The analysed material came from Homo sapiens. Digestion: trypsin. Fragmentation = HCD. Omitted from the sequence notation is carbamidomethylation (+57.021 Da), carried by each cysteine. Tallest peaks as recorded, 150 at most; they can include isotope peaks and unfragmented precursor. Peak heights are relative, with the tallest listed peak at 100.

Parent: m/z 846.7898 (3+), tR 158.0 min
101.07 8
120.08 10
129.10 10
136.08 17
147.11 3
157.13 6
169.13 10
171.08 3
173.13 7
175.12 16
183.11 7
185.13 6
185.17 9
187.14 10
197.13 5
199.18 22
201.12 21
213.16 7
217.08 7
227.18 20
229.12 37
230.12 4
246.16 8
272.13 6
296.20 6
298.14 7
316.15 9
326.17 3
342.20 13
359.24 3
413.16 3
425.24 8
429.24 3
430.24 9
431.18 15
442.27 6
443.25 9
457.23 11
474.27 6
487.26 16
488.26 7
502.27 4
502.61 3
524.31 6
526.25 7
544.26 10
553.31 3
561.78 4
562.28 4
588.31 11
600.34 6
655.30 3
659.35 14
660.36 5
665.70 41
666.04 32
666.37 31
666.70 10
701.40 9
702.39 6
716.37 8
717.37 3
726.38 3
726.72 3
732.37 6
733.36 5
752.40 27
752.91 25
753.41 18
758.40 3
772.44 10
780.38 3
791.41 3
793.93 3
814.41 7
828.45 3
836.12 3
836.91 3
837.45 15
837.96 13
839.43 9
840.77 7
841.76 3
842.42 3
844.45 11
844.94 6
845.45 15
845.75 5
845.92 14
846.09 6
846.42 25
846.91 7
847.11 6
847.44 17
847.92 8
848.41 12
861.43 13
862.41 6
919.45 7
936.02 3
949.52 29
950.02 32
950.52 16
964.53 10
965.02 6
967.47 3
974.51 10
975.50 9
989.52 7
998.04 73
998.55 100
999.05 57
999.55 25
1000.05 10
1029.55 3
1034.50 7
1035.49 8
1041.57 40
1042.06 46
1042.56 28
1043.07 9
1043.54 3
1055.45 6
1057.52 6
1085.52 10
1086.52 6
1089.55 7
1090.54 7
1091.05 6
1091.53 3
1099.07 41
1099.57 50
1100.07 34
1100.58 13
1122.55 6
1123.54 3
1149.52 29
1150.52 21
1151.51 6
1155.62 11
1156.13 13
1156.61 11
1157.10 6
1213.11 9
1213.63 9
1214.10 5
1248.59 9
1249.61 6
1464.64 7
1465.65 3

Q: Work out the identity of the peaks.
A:
175.12  y1
430.24  y4
487.26  y5
600.34  y6
701.40  y7
861.43  y8
974.51  y9
758.40  y14++
793.93  y15++
844.45  y16++
949.52  y18++
998.04  y19++
1041.57  y20++
1099.07  y21++
1155.62  y22++
1213.11  y23++
229.12  b2
342.20  b3
457.23  b4
544.26  b5
726.38  b14++
989.52  y19-NH3++
526.25  b5-H2O
201.12  a2
429.24  a4
840.77  prec-H2O+++
298.14  int(IDS-H2O)
316.15  int(IDS)
431.18  int(DIDS)
442.27  int(ITAR)
230.12  b2 M+1
488.26  y5 M+1
950.02  y18++ M+1
950.52  y18++ M+2
998.55  y19++ M+1
999.05  y19++ M+2
999.55  y19++ M+3
1042.06  y20++ M+1
1042.56  y20++ M+2
1043.07  y20++ M+3
1099.57  y21++ M+1
1100.07  y21++ M+2
1100.58  y21++ M+3
1156.13  y22++ M+1
1213.63  y23++ M+1

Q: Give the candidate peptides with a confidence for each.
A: LDIDSPPITARNTGIICTIGPASR
Conf.: 99%

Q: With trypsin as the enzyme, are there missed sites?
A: Yes: after R11 (1 in all).

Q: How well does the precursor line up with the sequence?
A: The calculated value is m/z 846.7830, and the resulting error is +8.0 ppm.